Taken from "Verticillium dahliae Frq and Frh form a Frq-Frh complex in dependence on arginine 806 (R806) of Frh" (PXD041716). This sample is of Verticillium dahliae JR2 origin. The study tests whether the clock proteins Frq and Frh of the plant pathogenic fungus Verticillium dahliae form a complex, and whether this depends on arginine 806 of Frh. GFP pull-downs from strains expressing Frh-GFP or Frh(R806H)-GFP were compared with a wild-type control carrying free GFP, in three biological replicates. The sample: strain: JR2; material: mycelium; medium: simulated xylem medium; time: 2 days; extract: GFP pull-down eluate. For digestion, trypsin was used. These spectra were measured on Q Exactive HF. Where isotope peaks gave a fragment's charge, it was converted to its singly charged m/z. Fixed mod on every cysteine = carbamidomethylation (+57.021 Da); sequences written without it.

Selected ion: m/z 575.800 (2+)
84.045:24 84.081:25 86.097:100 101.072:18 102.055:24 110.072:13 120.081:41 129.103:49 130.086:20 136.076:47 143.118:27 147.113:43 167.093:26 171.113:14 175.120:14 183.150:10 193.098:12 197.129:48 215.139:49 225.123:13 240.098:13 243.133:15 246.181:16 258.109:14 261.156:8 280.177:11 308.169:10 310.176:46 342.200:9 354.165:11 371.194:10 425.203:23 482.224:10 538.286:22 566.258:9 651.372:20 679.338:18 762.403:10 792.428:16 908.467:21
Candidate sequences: {"ELEQLLDYK": "90%"}
Modified residues: none
Backbone bonds with an ion: 6 of 8
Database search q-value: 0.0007
Protein's organism: Verticillium dahliae
Residues whose order the peaks leave open: E1-L2, E3-Q4
Interpreted peaks:
84.045  E-H2O immonium
84.081  K-NH3 immonium
86.097  L/I immonium
101.072  Q immonium
102.055  a1
129.103  y1-H2O
130.086  y1-NH3
136.076  Y immonium
147.113  y1
215.139  a2
225.123  b2-H2O
240.098  internal EQ-H2O
243.133  b2
258.109  internal EQ
310.176  y2
342.200  internal LLD
354.165  b3-H2O
371.194  internal LEQ
425.203  y3
482.224  b4-H2O
538.286  y4
651.372  y5
762.403  y6-NH3
908.467  y7